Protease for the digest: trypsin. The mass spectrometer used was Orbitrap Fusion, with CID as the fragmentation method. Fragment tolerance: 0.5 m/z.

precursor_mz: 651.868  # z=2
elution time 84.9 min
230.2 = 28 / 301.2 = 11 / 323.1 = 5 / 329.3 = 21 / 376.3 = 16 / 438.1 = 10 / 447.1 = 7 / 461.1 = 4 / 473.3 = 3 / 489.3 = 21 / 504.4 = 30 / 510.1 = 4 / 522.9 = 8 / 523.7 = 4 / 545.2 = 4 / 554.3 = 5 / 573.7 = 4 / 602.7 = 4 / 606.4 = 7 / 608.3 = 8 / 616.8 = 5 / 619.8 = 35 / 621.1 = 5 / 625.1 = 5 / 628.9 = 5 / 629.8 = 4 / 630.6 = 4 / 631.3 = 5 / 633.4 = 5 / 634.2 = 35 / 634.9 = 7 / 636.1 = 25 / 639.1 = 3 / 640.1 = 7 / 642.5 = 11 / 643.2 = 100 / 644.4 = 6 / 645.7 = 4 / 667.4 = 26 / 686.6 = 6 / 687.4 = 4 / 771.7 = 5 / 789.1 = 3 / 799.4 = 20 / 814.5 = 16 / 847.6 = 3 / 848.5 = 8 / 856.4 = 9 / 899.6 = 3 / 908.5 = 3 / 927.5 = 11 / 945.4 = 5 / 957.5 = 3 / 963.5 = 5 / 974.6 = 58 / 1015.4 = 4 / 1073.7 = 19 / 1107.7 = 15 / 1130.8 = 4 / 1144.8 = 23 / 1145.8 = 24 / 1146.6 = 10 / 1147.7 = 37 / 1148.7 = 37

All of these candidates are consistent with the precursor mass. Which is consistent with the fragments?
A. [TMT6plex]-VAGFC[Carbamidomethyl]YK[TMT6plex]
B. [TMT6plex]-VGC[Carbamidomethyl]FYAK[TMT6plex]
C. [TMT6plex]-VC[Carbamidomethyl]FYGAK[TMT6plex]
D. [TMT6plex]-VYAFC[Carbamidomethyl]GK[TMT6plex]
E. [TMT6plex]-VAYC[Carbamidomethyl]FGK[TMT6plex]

Answer: C, [TMT6plex]-VC[Carbamidomethyl]FYGAK[TMT6plex]. Matched b and y ions: 4 for A, 6 for B, 12 for C, 4 for D and 4 for E.

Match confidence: 99%
Labelled peaks:
301.2  a1
329.3  b1
376.3  y1
489.3  b2
504.4  y3
608.3  a3
643.2  p-H2O++
667.4  y4
799.4  b4
814.5  y5
856.4  b5
927.5  b6
957.5  y6-NH3
974.6  y6